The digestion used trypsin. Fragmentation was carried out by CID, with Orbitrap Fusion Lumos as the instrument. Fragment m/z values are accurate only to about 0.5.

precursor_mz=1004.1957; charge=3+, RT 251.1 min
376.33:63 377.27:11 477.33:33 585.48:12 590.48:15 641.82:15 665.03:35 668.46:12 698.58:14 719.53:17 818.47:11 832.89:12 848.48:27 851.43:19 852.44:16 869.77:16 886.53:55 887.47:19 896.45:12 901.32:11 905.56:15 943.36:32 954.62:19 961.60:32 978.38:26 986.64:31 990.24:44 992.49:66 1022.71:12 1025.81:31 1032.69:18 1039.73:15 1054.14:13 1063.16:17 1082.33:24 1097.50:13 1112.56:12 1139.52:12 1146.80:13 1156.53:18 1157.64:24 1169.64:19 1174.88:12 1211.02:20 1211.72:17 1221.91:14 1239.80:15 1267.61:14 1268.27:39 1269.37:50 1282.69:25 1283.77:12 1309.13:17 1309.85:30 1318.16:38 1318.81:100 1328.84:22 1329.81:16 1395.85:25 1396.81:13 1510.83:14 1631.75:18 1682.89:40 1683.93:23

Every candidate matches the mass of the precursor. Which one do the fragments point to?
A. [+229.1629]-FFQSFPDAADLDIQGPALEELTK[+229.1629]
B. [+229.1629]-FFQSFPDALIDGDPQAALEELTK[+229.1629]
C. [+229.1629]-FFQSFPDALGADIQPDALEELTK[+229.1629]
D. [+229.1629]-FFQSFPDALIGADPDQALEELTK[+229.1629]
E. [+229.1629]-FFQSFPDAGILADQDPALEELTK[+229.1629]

Option B.

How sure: 99%
Peak assignments: y1 at 376.33, b5 at 886.53, b16++ at 990.24, b13 at 1682.89, b22++ or y22++ at 1318.16, y10++ at 665.03, y2 at 477.33, y6 at 961.60, b17++ at 1025.81, y5 at 848.48, b9 at 1282.69, b10 at 1395.85, b18++ at 1082.33, b13 isotope at 1683.93, y10 at 1328.84, b20++ at 1211.02, b8 at 1169.64, b5 isotope at 887.47, b15++ at 954.62, y7 at 1032.69, y18++ at 1063.16, y4 at 719.53, y10 isotope at 1329.81, y3 at 590.48, b10++ at 698.58, b11 at 1510.83, b21++ at 1267.61, b10 isotope at 1396.81, b19++ at 1146.80, y18-H2O++ at 1054.14, b9 isotope at 1283.77, b8++ at 585.48